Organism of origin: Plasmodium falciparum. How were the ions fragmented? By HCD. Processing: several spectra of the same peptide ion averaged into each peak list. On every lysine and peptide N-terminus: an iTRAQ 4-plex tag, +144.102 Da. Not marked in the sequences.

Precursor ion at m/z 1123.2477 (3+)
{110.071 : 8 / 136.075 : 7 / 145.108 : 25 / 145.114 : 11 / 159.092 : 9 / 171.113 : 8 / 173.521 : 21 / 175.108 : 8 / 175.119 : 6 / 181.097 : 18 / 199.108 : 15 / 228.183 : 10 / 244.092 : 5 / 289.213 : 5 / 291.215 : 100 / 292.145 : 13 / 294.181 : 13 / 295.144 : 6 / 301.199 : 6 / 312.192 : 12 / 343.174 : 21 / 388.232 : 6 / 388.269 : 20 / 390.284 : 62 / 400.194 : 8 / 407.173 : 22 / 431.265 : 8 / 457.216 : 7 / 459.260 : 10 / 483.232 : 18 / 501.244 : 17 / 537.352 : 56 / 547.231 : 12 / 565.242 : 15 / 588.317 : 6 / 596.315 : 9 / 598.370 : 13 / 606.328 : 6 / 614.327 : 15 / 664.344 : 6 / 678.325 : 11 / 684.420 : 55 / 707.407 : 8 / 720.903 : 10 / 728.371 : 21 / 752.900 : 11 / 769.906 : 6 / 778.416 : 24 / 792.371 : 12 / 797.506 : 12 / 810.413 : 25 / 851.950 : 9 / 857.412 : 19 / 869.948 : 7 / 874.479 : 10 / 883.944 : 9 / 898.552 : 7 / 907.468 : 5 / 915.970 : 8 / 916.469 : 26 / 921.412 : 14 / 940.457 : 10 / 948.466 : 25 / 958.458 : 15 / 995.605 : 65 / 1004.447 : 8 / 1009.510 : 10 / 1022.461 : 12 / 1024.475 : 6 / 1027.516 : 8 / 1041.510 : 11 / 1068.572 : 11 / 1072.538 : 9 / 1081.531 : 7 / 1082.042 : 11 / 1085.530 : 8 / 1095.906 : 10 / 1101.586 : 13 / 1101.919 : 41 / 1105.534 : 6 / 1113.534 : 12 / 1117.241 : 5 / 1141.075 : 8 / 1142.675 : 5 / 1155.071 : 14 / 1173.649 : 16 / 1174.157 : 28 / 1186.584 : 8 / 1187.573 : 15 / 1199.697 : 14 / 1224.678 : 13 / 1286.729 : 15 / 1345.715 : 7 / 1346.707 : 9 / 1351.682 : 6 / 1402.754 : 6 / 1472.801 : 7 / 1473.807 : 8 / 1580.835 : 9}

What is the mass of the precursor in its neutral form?
3366.721 Da, obtained as 3 × (m/z − 1.00728).

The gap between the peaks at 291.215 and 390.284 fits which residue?
Observed 99.069, residue mass 99.068, matched to valine (V).

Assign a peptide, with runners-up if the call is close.
M[Oxidation]DGTLNETPIKDFEWSGFPTIFFVK (99%)

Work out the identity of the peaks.
| m/z | ion |
|---|---|
| 145.108 | tag ion |
| 159.092 | imm W |
| 171.113 | internal TP-CO |
| 181.097 | internal TP-H2O |
| 199.108 | internal TP |
| 244.092 | internal NE |
| 291.215 | y1 |
| 292.145 | b1 |
| 294.181 | internal TPI-H2O |
| 295.144 | internal FF |
| 312.192 | internal TPI |
| 343.174 | b2-CH4SO |
| 388.232 | internal KD |
| 390.284 | y2 |
| 400.194 | b3-CH4SO |
| 407.173 | b2 |
| 459.260 | internal FPTI |
| 501.244 | b4-CH4SO |
| 537.352 | y3 |
| 547.231 | b4-H2O |
| 565.242 | b4 |
| 598.370 | internal PIKD |
| 606.328 | internal PTIFF |
| 614.327 | b5-CH4SO |
| 664.344 | internal KDFE |
| 678.325 | b5 |
| 684.420 | y4 |
| 728.371 | b6-CH4SO |
| 752.900 | b11^2 |
| 792.371 | b6 |
| 797.506 | y5 |
| 810.413 | b12^2 |
| 857.412 | b7-CH4SO |
| 874.479 | internal PIKDFE |
| 883.944 | b13^2 |
| 898.552 | y6 |
| 921.412 | b7 |
| 948.466 | b14^2 |
| 958.458 | b8-CH4SO |
| 995.605 | y7 |
| 1004.447 | b8-H2O |
| 1022.461 | b8 |
| 1041.510 | b15^2 |
| 1068.572 | y15^2 |
| 1101.919 | precursor-CH4SO^3 |
| 1113.534 | b17^2 |
| 1117.241 | precursor-H2O^3 |
| 1142.675 | y8 |
| 1173.649 | y17^2 |
| 1174.157 | y17^2 13C |
| 1199.697 | y9 |
| 1286.729 | y10 |
| 1345.715 | y20^2 |
| 1472.801 | y11 |
| 1473.807 | y11 13C |

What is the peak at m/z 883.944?
The peak at m/z 883.944 is assigned to b13^2, which represents the first 13 residues (MDGTLNETPIKDF), charge 2+.